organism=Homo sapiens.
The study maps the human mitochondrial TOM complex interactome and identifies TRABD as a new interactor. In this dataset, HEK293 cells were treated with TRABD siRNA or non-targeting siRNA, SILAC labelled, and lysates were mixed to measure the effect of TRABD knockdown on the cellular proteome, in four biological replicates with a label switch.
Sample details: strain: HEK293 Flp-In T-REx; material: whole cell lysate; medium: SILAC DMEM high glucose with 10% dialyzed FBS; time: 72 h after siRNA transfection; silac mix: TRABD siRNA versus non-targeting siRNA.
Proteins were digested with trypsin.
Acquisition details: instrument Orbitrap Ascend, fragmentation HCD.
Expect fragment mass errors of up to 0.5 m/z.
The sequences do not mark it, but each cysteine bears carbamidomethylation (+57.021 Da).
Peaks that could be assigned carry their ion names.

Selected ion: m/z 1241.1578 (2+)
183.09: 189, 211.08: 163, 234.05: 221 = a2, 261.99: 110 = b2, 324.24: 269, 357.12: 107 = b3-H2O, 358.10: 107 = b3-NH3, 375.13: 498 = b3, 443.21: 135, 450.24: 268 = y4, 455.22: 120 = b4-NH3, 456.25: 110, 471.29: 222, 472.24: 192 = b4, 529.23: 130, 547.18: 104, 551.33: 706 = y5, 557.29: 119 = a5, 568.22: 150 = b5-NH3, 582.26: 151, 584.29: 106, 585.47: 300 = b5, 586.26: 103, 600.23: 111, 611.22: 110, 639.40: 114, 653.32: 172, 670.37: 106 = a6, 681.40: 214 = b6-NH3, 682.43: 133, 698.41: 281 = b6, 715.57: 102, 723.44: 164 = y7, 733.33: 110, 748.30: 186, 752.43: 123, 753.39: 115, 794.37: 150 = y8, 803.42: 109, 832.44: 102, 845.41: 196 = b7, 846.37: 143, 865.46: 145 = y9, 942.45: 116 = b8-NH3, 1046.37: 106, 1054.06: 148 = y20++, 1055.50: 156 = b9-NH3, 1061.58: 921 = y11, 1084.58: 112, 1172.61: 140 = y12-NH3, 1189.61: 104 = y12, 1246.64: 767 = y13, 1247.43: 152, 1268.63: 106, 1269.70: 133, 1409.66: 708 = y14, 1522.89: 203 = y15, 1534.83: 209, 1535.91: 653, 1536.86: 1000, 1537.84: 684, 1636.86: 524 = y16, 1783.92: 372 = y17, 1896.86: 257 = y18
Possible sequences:
1) NFLPILFNLYGQPVAAGDTPAPR[Label:13C(6)15N(4)]: 99%
Modified residues: a heavy SILAC label on R23
Elemental formula: C110[13C]6H175N25[15N]4O31
Precursor mass error: -3.3 ppm
Explained intensity: 57%
Bonds covered: 16 of 22
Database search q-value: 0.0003
Species: Homo sapiens